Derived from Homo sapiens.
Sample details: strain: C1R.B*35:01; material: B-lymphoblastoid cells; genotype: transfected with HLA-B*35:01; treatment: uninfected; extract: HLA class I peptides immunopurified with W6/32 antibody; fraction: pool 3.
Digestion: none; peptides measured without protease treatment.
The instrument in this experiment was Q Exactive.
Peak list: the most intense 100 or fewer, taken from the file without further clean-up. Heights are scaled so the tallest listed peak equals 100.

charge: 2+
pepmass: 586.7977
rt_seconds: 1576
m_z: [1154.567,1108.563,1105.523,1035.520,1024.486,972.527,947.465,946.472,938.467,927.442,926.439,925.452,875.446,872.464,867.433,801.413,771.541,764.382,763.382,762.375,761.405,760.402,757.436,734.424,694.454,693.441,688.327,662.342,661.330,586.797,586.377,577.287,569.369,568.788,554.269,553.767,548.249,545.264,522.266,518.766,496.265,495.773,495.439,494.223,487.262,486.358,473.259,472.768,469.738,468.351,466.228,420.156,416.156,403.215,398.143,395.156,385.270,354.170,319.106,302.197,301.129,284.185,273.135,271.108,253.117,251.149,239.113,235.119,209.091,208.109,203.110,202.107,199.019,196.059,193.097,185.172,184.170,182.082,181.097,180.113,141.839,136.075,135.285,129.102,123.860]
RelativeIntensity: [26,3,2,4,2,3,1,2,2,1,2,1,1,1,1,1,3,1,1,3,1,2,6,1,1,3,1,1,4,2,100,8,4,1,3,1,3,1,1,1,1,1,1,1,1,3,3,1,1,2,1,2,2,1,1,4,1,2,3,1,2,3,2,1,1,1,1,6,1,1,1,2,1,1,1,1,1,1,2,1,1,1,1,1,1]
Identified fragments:
imm(Y): 136.075
y1: 182.082
b2: 235.119
y2: 253.117
b3-H2O: 354.170
y8++: 469.738
b9++: 496.265
p++: 586.797
y6: 688.327
y7: 801.413
y8: 938.467
y9: 1035.520
Sequence: HPHLSKGYAY (prob. 90%)
Formula: C55H77N15O14 | Mass error: +2.9 ppm | Cleavages seen: 6 of 9 | Organism: Homo sapiens | Neutral mass: 1171.581 Da | Order not fixed by the main ion series: S5-Y8